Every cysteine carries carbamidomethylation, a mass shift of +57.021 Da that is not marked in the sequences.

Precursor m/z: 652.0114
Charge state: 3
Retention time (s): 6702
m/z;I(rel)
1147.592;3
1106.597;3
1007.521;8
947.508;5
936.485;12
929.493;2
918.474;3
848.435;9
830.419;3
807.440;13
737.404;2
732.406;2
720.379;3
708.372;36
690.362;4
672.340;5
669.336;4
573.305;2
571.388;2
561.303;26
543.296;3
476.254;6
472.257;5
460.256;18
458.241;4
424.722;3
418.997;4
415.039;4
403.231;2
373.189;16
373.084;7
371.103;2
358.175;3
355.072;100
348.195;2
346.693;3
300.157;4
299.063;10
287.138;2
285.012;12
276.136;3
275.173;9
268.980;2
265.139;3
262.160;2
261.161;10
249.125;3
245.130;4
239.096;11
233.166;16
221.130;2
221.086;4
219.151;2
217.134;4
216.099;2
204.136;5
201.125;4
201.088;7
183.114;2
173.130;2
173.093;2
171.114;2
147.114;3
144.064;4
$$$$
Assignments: {"147.114": "y(1) +K", "204.136": "y(2) +G", "275.173": "y(3) +A", "403.231": "y(4) +Q", "460.256": "y(5) +G", "561.303": "y(6) +T", "708.372": "y(7) +F", "807.440": "y(8) +V", "936.485": "y(9) +E", "1007.521": "y(10) +A", "1106.597": "y(11) +V", "261.161": "b(2) +FL", "348.195": "b(3) +S", "476.254": "b(4) +Q", "573.305": "b(5) +P", "720.379": "b(6) +F", "848.435": "b(7) +Q", "947.508": "b(8) +V", "1147.592": "b(10) +AE", "543.296": "y(6)-H2O", "690.362": "y(7)-H2O", "918.474": "y(9)-H2O", "458.241": "b(4)-H2O", "830.419": "b(7)-H2O", "929.493": "b(8)-H2O", "233.166": "a(2)", "171.114": "int. VA", "173.093": "int. AE-CO", "173.130": "int. LS-CO", "183.114": "int. LS-H2O", "201.088": "int. AE", "201.125": "int. LS", "216.099": "int. SQ", "217.134": "int. PF-CO", "221.130": "int. FT-CO", "245.130": "int. PF", "249.125": "int. FT", "276.136": "int. FQ", "287.138": "int. TGQ", "300.157": "int. VAE", "358.175": "int. TGQA", "373.189": "int. QPF", "472.257": "int. PFQV", "672.340": "int. PFQVAE"}
Candidate sequences:
  FLSQPFQVAEVFTGQAGK	high
PTMs: none
Chemical formula: C91H136N22O26
Calculated monoisotopic mass: 1952.9996 Da
Precursor mass error: +6.5 ppm
Intensity explained: 61%
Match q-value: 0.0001
Observed mass: 1953.012 Da
Residues the ladder does not order: F1-L2

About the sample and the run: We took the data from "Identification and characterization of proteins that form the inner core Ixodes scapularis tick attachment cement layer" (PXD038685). The study covers Ixodes scapularis and Oryctolagus cuniculus. Experimental condition: extract: urea protein extract, trypsin digest. The protein sample was treated with trypsin for digestion. Spectra were acquired on Q Exactive HF.